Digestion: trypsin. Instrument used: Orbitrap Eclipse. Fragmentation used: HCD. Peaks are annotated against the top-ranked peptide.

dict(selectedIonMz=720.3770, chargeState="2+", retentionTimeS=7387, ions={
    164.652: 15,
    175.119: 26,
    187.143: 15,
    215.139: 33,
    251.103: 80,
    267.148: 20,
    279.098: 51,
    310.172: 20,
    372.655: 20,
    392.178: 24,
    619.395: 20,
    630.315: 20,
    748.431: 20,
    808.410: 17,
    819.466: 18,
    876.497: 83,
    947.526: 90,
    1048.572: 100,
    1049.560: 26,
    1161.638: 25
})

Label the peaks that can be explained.
175.119 y(1)
619.395 y(5)
748.431 y(6)
819.466 y(7)
876.497 y(8)
947.526 y(9)
1048.572 y(10)
279.098 b(2)
392.178 b(3)
251.103 a(2)
187.143 internal-LT-28
215.139 internal-LT

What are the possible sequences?
DYLTAGAEAFLLR, probability 0.99